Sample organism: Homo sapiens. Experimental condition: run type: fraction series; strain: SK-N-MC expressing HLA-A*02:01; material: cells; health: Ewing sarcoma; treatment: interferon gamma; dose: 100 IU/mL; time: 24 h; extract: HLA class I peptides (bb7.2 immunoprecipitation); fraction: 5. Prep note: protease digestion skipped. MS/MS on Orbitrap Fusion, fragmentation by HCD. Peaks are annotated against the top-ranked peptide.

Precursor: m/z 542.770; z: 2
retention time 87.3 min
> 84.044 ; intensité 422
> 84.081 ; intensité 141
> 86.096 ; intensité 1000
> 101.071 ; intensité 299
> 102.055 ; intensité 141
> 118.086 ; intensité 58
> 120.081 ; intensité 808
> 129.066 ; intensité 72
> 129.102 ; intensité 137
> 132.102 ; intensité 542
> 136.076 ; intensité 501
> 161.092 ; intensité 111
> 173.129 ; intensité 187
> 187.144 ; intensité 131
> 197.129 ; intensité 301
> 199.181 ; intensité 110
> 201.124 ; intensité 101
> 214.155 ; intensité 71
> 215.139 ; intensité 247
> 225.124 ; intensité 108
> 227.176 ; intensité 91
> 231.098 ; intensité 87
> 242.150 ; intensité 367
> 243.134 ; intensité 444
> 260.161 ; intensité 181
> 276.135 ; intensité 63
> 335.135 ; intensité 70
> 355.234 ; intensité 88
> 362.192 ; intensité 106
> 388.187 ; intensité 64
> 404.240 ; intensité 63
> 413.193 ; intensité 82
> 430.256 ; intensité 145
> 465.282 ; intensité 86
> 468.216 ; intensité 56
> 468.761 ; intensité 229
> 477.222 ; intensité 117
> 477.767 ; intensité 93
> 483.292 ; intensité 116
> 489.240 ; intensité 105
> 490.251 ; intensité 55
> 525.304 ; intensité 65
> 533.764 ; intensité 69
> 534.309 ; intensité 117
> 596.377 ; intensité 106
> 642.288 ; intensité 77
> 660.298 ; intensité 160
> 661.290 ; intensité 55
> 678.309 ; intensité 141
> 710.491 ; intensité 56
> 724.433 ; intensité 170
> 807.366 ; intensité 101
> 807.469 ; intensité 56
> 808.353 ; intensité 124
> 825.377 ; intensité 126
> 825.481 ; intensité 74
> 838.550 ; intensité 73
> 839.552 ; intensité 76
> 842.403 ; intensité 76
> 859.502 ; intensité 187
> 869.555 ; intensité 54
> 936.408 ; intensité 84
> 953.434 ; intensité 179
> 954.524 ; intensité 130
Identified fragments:
132.102,y1
260.161,y2
842.403,y7
243.134,b2
678.309,b6
825.377,b7
953.434,b8
242.150,y2-H2O
225.124,b2-H2O
388.187,b3-H2O
660.298,b6-H2O
807.366,b7-H2O
808.353,b7-NH3
936.408,b8-NH3
102.055,a1
215.139,a2
533.764,precursor-H2O++
276.135,int. FQ
335.135,int. YGN
84.044,imm(E-H2O)
86.096,imm(L/I)
101.071,imm(Q)
120.081,imm(F)
136.076,imm(Y)
Match: ELYGNTFQL
ID confidence: 0.99
PTMs: none
Elemental formula: C50H73N11O16
Monoisotopic mass: 1083.5237 Da
Intensity explained: 60%
Source protein: Pumilio homolog 3 (PUM3, Q15397)
Neutral mass: 1083.525 Da
Stretches of unproven order: E1-L2, Y3-T6